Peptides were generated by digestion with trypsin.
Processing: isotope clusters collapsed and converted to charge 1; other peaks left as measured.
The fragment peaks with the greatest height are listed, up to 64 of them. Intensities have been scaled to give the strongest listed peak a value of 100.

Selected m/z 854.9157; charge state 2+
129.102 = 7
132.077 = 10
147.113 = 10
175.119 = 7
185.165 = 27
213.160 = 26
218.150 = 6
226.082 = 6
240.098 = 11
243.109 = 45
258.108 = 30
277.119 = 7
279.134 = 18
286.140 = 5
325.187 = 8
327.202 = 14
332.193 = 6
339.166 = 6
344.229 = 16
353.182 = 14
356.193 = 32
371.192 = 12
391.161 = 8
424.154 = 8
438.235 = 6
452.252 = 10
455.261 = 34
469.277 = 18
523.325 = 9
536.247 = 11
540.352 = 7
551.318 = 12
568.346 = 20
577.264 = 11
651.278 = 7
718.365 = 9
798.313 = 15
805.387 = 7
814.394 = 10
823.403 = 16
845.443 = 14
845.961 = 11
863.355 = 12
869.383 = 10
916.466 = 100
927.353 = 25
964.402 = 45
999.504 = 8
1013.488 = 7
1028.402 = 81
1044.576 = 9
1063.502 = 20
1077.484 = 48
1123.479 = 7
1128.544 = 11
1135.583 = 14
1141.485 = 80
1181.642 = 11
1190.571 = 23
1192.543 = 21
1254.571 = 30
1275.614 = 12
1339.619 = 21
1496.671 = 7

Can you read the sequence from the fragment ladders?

The neutral mass is 1707.817 Da for the 2+ precursor at m/z 854.9157.

The y ions, taken from the C-terminus, build up from water plus a proton (19.018):
y1 147.113: +128.095 = K
y2 218.150: +71.037 = A
y3 332.193: +114.043 = N
y5 536.247: +204.054 = a gap (could be G + M(+15.99), in either order)
y6 651.278: +115.031 = D
y7 798.313: +147.035 = M(+15.99)
y8 927.353: +129.040 = E
y9 1028.402: +101.049 = T
y10 1141.485: +113.083 = L/I
y11 1254.571: +113.086 = L/I
y13 1496.671: +242.100 = a gap (could be N + Q, in either order)
Step from the final y ion to the whole peptide (MH+): 212.15 = a gap (could be L/I + V, in either order)

For the b series, read from the N-terminus and start from a proton (1.007):
b2 213.160: +212.153 = a gap (could be L/I + V, in either order)
b3 327.202: +114.042 = N
b4 455.261: +128.059 = Q
b5 568.346: +113.085 = L/I

Result: {212.153}NQLLTEM[+15.9949]D{204.054}NAK, incomplete where a mass is shown. Each L may be isoleucine.

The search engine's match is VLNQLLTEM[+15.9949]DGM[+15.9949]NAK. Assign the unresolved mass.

- VL: calculated 212.152, observed 212.153
- GM[+15.9949]: calculated 204.057, observed 204.054
The peptide's calculated mass is 1707.817 Da.

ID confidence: near certain
Peak annotations:
y1: 147.113
y2: 218.150
y3: 332.193
y5: 536.247
y6: 651.278
y7: 798.313
y8: 927.353
y9: 1028.402
y10: 1141.485
y11: 1254.571
y13: 1496.671
y14++: 805.387
b2: 213.160
b3: 327.202
b4: 455.261
b5: 568.346
y1-H2O: 129.102
y8-CH4SO: 863.355
y9-CH4SO: 964.402
y10-CH4SO: 1077.484
y10-H2O: 1123.479
y11-CH4SO: 1190.571
b4-NH3: 438.235
b5-NH3: 551.318
a2: 185.165
a5: 540.352
int(LNQ): 356.193
int(LNQL): 469.277